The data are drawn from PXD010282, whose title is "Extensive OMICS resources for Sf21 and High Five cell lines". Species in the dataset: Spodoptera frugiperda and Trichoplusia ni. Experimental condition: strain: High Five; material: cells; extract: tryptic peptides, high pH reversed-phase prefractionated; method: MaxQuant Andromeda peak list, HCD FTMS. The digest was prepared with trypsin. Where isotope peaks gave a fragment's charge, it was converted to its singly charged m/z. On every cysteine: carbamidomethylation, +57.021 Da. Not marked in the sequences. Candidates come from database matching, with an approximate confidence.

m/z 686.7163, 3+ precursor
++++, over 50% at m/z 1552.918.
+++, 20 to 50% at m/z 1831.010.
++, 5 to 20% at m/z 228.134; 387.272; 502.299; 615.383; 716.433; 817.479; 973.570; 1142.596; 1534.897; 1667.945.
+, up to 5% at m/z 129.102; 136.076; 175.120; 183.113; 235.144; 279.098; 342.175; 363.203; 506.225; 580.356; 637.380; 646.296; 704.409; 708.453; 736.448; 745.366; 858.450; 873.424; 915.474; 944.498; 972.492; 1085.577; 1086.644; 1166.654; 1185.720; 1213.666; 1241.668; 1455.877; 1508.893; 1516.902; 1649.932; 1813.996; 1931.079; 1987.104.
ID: AGVYDPNRVLGVTTLDIVR (prob. 99%)
Modifications: none | Formula: C91H152N26O28 | Calculated monoisotopic mass: 2057.1269 Da | Mass error: +0.1 ppm | Matched intensity: 92% | Backbone bonds with an ion: 15 of 18 | From protein: Malate dehydrogenase (LOC113495992, A0A7E5VRR1) | Species: Trichoplusia ni | Precursor neutral mass: 2057.127 Da | Order taken from the database: G2-V3, N7-R8, I17-V18
What each peak is: 1552.918: y14; 1831.010: y16; 1667.945: y15; 817.479: y7; 973.570: y9; 1142.596: b11; 716.433: y6; 387.272: y3; 1534.897: y14-H2O; 615.383: y5; 502.299: y4; 228.134: b3; 136.076: immonium Y; 873.424: b8; 1987.104: y18; 972.492: b9; 1241.668: b12; 1813.996: y16-NH3; 944.498: a9; 1086.644: y10; 175.120: y1; 1185.720: y11; 1649.932: y15-H2O; 637.380: PNRVLG internal; 1213.666: a12; 279.098: YD internal; 1085.577: b10; 580.356: PNRVL internal; 1455.877: y13; 506.225: b5